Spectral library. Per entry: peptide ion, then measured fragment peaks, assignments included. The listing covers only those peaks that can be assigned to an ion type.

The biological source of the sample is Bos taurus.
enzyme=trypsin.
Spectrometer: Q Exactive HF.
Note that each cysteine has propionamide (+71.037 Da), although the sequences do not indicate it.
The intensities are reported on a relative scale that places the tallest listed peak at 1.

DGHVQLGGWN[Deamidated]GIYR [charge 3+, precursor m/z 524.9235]
* 923.438 0.069 y8
* 866.413 0.066 y7
* 809.388 0.052 y6
* 764.368 0.318 b8
* 736.377 0.060 a8
* 707.346 0.077 b7
* 650.326 0.094 b6
* 623.314 1.000 y5
* 606.289 0.079 y5-NH3
* 537.239 0.262 b5
* 508.288 0.331 y4
* 451.265 0.090 y3
* 409.183 0.186 b4
* 396.687 0.101 y6-NH3^2
* 338.182 0.209 y2
* 321.155 0.080 y2-NH3
* 312.162 0.062 y5^2
* 310.115 0.215 b3
* 244.108 0.085 internal-GW
* 216.113 0.073 internal-GW-CO
* 175.119 0.167 y1
* 171.113 0.069 internal-LG
* 159.092 0.865 immonium W
* 143.118 0.099 internal-LG-CO
* 136.075 0.072 immonium Y
* 110.071 0.103 immonium H
P(correct): 99%

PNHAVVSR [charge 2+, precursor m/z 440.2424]
* 668.383 0.435 y6
* 531.325 0.881 y5
* 460.286 0.600 y4
* 431.731 0.731 parent-NH3^2
* 431.235 0.145 parent-H2O^2
* 391.716 0.486 y7^2
* 383.204 0.219 y7-NH3^2
* 361.221 0.239 y3
* 349.162 0.172 b3
* 334.695 1.000 y6^2
* 212.103 0.324 b2
* 195.076 0.583 b2-NH3
* 184.108 0.159 a2
* 175.119 0.324 y1
* 110.071 0.866 immonium H
* 72.081 0.184 immonium V
* 70.066 0.835 immonium P
P(correct): 99%